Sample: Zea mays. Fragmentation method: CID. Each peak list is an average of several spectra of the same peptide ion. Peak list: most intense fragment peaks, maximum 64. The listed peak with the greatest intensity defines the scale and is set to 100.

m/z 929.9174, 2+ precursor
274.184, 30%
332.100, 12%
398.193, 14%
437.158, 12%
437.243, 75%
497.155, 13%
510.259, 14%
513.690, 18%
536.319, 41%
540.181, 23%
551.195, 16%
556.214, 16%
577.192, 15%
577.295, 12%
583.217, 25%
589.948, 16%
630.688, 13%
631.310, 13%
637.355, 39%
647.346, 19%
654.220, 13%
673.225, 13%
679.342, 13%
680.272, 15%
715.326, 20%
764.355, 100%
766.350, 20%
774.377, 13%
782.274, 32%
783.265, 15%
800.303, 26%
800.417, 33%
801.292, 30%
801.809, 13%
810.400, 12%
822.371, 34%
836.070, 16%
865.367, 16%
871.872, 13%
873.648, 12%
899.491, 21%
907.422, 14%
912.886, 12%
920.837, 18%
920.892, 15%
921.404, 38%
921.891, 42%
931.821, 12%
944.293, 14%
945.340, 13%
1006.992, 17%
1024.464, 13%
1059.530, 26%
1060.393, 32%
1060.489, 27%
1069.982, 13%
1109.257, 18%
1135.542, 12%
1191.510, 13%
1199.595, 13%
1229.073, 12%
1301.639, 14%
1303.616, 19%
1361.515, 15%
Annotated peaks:
y2 +VR: 274.184
y3 +Y: 437.243
y4 +V: 536.319
y5 +T: 637.355
y6 +Y: 800.417
y7 +V: 899.491
y8 +C(cam): 1059.530
y10 +NQ: 1301.639
y12^2+ +PE: 764.355
y14^2+ +SD: 865.367
b3 +ESD: 332.100
b7: 800.303
b5-H2O: 540.181
b6-H2O: 654.220
b7-H2O: 782.274
b7-NH3: 783.265
parent-H2O^2+: 920.892
parent-NH3^2+: 921.404
parent-NH3^2+ iso1: 921.891
Proposed sequence: ESDPENQC(cam)VYTVYVR (99%)
Formula: C79H119N21O29S
Explained intensity: 46%
Bonds covered: 10 of 14
Residues whose order the peaks leave open: S2-D3, P4-E5, N6-Q7, V14-R15